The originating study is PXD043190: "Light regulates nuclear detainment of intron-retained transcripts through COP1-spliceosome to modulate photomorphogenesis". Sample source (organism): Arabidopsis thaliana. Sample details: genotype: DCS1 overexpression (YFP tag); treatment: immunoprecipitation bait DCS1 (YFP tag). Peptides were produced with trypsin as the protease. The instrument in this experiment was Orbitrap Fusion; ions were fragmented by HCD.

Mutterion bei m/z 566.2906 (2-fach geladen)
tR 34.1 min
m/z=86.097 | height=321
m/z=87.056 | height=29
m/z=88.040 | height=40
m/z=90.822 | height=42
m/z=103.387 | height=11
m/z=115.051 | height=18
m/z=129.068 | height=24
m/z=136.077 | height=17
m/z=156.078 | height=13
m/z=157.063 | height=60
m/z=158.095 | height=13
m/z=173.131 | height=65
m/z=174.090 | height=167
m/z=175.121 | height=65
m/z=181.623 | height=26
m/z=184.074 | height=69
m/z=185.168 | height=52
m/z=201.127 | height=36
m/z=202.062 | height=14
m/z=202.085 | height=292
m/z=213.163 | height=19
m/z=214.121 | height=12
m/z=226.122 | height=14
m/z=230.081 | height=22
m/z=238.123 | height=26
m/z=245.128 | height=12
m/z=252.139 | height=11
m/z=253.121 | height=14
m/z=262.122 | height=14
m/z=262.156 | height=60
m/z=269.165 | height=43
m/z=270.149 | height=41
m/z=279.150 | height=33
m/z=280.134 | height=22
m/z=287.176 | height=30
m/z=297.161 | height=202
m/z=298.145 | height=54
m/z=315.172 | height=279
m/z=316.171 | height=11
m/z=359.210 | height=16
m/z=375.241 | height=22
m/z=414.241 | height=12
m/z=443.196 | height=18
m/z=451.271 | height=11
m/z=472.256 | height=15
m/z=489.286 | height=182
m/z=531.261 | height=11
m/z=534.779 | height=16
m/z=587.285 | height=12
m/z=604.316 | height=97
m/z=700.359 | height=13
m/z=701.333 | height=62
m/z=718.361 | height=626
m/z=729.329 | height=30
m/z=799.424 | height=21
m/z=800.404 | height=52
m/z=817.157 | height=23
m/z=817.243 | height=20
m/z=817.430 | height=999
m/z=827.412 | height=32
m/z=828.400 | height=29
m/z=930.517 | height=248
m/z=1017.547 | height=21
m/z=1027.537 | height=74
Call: NSIVNDNISR
Assignment confidence: 99%
Next best: none in contention
Modified residues: none | Mass error: -1.2 ppm | Explained intensity: 85% | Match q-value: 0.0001 | Order taken from the database: none
Annotated peaks:
- y(7), 817.43
- y(6), 718.36
- imm. L/I, 86.10
- b(2), 202.09
- b(3), 315.17
- y(8), 930.52
- b(3)-H2O, 297.16
- y(4), 489.29
- a(2), 174.09
- y(5), 604.32
- b(2)-H2O, 184.07
- SI-CO internal, 173.13
- y(1), 175.12
- y(6)-NH3, 701.33
- y(2), 262.16
- b(3)-NH3, 298.15
- y(7)-NH3, 800.40
- IV-CO internal, 185.17
- imm. D, 88.04
- SI internal, 201.13
- a(3), 287.18
- a(1), 87.06
- y(3), 375.24
- ND internal, 230.08
- y(7)-H2O, 799.42
- y(9), 1017.55
- IV internal, 213.16
- VNDN internal, 443.20
- y(4)-NH3, 472.26
- y(1)-NH3, 158.10
- b(4), 414.24
- y(2)-NH3, 245.13
- y(5)-NH3, 587.29
- VN internal, 214.12